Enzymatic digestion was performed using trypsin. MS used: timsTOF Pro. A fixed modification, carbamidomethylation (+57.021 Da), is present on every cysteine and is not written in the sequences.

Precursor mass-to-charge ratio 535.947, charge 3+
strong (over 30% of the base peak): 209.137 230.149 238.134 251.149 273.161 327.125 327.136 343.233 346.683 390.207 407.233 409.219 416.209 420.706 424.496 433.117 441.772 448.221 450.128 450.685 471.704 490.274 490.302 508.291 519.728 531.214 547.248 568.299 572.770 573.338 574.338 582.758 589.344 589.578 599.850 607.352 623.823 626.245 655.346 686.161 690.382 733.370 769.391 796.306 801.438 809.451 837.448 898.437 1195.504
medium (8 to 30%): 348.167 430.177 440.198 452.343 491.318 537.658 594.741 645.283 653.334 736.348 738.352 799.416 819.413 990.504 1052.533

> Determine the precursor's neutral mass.
Evaluating 3 × (m/z − 1.00728) gives 1604.819 Da.

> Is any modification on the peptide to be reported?
Yes. Reportable: oxidation on M13.

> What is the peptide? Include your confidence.
VHLSAVTENTFLM(ox)K, probability 99%

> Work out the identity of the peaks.
407.233,y3
655.346,y5
769.391,y6
898.437,y7
508.291,b5
607.352,b6
837.448,b8
1052.533,b10
230.149,y2-CH4SO
343.233,y3-CH4SO
390.207,y3-NH3
490.302,y4-CH4SO
490.274,b5-H2O
589.344,b6-H2O
690.382,b7-H2O
209.137,a2
809.451,a8
409.219,int. HLSA

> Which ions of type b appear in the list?
b5, b6, b8 and b10.

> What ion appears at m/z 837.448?
The signal at m/z 837.448 is annotated b8: the first 8 residues (VHLSAVTE), charge 1+.

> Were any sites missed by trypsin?
No site was missed.